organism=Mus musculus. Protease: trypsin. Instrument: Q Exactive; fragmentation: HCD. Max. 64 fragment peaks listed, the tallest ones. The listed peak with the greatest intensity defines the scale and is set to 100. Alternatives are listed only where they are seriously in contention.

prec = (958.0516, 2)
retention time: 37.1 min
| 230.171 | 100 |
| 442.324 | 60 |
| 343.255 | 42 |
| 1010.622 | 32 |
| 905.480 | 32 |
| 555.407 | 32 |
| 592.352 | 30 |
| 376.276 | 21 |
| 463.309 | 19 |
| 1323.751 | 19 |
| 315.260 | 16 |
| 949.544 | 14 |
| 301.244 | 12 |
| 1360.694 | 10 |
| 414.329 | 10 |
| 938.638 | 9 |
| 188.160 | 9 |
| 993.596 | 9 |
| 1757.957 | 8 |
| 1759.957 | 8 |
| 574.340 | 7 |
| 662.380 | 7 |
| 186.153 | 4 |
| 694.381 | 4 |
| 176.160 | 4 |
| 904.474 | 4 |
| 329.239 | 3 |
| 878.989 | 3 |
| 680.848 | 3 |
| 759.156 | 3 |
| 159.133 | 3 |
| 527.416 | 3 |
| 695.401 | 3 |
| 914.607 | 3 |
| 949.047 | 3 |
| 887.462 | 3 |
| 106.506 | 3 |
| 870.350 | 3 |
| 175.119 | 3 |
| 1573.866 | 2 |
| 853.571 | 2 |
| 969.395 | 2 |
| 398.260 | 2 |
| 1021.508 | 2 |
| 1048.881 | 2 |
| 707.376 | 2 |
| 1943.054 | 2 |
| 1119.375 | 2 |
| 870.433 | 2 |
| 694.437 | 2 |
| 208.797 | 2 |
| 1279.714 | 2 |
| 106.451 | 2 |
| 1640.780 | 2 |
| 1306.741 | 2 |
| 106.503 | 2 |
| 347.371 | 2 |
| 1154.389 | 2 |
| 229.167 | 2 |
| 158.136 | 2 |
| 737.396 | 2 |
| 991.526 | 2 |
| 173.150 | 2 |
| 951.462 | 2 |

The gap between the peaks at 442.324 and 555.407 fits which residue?
The two peaks differ by 113.083; this matches leucine or isoleucine (L/I), residue mass 113.084.

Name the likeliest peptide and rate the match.
(tmt)-LVIPSRDPTDESK(tmt)
Confidence in the match: near certain
Next best: -

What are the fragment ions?
230.171 -> intact tag, 442.324 -> b2, 343.255 -> b1, 1010.622 -> b7, 905.480 -> y6, 555.407 -> b3, 592.352 -> y3, 376.276 -> y1, 463.309 -> y2, 1323.751 -> b10, 315.260 -> a1, 949.544 -> prec-NH3++, 1360.694 -> y10, 414.329 -> a2, 993.596 -> b7-NH3, 574.340 -> y3-H2O, 662.380 -> b10++, 680.848 -> y10++, 527.416 -> a3, 949.047 -> prec-H2O++, 887.462 -> y6-H2O, 707.376 -> y4, 737.396 -> y11++

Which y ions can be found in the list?
y1, y2, y3, y4, y6, y10 and y11.